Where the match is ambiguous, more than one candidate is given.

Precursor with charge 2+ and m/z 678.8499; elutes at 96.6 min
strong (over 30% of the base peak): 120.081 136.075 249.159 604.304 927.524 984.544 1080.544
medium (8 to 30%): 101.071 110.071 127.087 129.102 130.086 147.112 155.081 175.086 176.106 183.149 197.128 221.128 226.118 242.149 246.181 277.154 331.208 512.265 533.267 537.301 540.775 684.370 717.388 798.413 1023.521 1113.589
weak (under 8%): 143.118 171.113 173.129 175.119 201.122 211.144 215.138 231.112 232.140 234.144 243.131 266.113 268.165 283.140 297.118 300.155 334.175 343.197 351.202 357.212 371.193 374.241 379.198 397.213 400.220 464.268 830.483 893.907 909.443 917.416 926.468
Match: YIGPQNFYQVK
Confidence: high, 99%
Modified residues: none | Molecular formula: C65H93N15O17 | Monoisotopic mass: 1355.6874 Da | Error: -1.6 ppm | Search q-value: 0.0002 | Source protein: PHD finger protein 3 (PHF3, Q92576) | Species: Homo sapiens | Neutral mass: 1355.685 Da
Peaks accounted for:
- 249.159: a2
- 136.075: imm. Y
- 1080.544: y9
- 120.081: imm. F
- 147.112: y1
- 798.413: y6
- 101.071: imm. Q
- 512.265: y8++
- 129.102: y1-H2O
- 537.301: y4
- 127.087: internal GP-CO
- 277.154: b2
- 155.081: internal GP
- 130.086: y1-NH3
- 246.181: y2
- 540.775: y9++
- 1023.521: y8
- 684.370: y5
- 226.118: internal PQ
- 926.468: y7
- 374.241: y3
- 143.118: internal IG-CO
- 909.443: y7-NH3
- 171.113: internal IG
- 283.140: internal GPQ
- 334.175: b3
- 268.165: internal IGP
- 357.212: y3-NH3
Likely interfering peptide: AGIEGPLLASDVGR [z=2] - y1 175.119, y2 232.140, b3 242.149, y3 331.208, b4 371.193, y5 533.267, y6 604.304, y7 717.388, y9 927.524, y10 984.544, y11 1113.589

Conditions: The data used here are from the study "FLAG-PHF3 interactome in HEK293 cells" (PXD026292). The sample under study is from Homo sapiens. Experimental condition: strain: HEK293T; material: cells (anti-FLAG immunoprecipitate); time: 48 h after transfection. Proteins were digested with trypsin. The instrument in this experiment was Q Exactive; ions were fragmented by HCD.